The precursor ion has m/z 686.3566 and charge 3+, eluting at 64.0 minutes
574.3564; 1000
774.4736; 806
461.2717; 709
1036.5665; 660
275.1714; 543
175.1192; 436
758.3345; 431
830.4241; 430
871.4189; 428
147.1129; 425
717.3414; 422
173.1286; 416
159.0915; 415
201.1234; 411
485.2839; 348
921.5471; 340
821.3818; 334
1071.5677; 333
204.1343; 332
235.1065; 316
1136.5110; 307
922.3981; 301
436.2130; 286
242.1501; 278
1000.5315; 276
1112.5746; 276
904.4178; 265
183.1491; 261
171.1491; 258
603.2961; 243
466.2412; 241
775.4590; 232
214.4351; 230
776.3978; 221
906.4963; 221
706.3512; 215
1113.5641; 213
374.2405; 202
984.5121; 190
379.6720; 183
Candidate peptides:
  FKGSSQADTVDFSIISVAGK (99%)
PTMs: none
Elemental formula: C91H145N23O31
Calculated monoisotopic mass: 2056.0477 Da
Precursor mass error: +0.1 ppm
Intensity explained: 48%
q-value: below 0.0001
Protein match: Mediator of RNA polymerase II transcription subunit 1 (Med1, Q925J9)
Position in protein: 920-939
Taxon: Mus musculus
Neutral mass: 2056.048 Da
Residues the ladder does not order: F1-A7, T9-V10, S13-I14
Assignments: y6 = 574.36, y8 = 774.47, y5 = 461.27, y10 = 1036.57, y3 = 275.17, y1 = 147.11, int. TV-28 = 173.13, int. TV = 201.12, y9 = 921.55, b8 = 821.38, y2 = 204.13, int. FS = 235.11, b9-18 = 904.42, b7 = 706.35, y4 = 374.24

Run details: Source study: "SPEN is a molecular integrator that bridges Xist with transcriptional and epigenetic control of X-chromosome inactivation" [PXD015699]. Biological source: Mus musculus. Sample conditions: material: nuclear extract; extract: GFP-trap immunoprecipitate. Proteolysis: trypsin. Instrument: Q Exactive HF-X; fragmentation: HCD.